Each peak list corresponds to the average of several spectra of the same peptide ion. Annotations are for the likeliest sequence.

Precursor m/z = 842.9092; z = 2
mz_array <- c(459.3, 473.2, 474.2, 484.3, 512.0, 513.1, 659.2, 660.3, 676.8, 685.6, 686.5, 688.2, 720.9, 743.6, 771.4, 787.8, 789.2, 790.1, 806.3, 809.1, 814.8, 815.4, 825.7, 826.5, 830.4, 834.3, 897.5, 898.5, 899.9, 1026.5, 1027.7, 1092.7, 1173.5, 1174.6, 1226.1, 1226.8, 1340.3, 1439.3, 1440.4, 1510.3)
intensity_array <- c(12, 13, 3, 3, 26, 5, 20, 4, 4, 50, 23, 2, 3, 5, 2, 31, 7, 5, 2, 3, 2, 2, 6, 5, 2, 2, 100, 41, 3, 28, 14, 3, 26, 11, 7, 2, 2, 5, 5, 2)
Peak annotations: y4 at 459.3, y10 at 897.5, y11 at 1026.5, y12 at 1173.5, y14++ at 685.6, y15++ at 720.9, b5 at 512.0, b6 at 659.2, a5 at 484.3, b5 iso1 at 513.1, b6 iso1 at 660.3, y10 iso1 at 898.5, y11 iso1 at 1027.7, y12 iso1 at 1174.6
Best hit: C[+39.9949]TAPVFEPGGGGINVAR
Confidence: almost certain, 99%
Mods: cyclised carbamidomethylation on C1
Theoretical neutral mass: 1683.8039 Da
Bond coverage: 6 of 16
Protein match: ATP-dependent 6-phosphofructokinase isozyme 2 (pfkB, P06999)
Location: 30-46
Organism: Escherichia coli
Stretches of unproven order: C1-T2, P4-V5, P8-I13, N14-R17

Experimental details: Sample species: Escherichia coli. Fragment ions were generated by CID. Fragment masses are of low resolution, good to about 0.5 m/z.